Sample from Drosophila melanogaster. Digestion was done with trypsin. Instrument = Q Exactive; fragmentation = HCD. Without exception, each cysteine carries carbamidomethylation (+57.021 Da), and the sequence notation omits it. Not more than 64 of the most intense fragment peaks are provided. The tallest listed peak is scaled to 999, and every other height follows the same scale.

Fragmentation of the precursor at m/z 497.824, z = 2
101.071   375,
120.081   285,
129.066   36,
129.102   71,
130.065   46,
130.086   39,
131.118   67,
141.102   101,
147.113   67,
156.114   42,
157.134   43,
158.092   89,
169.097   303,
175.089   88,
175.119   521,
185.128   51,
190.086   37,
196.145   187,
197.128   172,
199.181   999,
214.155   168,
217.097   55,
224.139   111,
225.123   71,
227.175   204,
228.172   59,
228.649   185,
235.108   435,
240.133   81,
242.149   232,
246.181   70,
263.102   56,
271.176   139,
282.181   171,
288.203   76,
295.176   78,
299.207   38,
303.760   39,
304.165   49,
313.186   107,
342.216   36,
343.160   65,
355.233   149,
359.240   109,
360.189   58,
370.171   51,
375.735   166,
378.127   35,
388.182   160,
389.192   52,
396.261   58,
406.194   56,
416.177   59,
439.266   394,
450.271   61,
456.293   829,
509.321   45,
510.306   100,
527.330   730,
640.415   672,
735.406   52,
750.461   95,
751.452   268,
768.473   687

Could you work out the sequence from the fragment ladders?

The uncharged mass of the precursor at m/z 497.824 (2+) is 993.633 Da.

Beginning at water plus a proton (19.018), read the y ions from the C-terminus:
y1 175.119: +156.101 = R
y2 288.203: +113.084 = L/I
y3 359.240: +71.037 = A
y4 456.293: +97.053 = P
y5 527.330: +71.037 = A
y6 640.415: +113.085 = L/I
y7 768.473: +128.058 = Q
Interval from the last y ion to the full peptide (MH+): 226.17 = maybe L/I + L/I

The b ladder begins at 1.007 (a proton) and is read from the N-terminus:
b2 227.175: +226.168 = maybe L/I + L/I
b3 355.233: +128.058 = Q

What the steps support is (226.168 Da)QLAPALR; they leave the rest open. Mass does not tell L from I, so L stands for either.

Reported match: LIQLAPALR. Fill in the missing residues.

Gap 226.168 -> LI (226.168)
Its calculated mass is 993.634 Da, and the precursor gives 993.633.

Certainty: 99%
Identified fragments:
101.071: Q immonium
141.102: int. AP-CO
157.134: int. LA-CO
158.092: y(1)-NH3
169.097: int. AP
175.119: y(1)
185.128: int. LA
199.181: a(2)
214.155: int. IQ-CO
227.175: b(2)
228.649: y(4)++
240.133: int. APA
242.149: int. IQ
271.176: y(2)-NH3
282.181: int. LAP
288.203: y(2)
313.186: int. QLA
342.216: y(3)-NH3
355.233: b(3)
359.240: y(3)
439.266: y(4)-NH3
456.293: y(4)
510.306: y(5)-NH3
527.330: y(5)
640.415: y(6)
751.452: y(7)-NH3
768.473: y(7)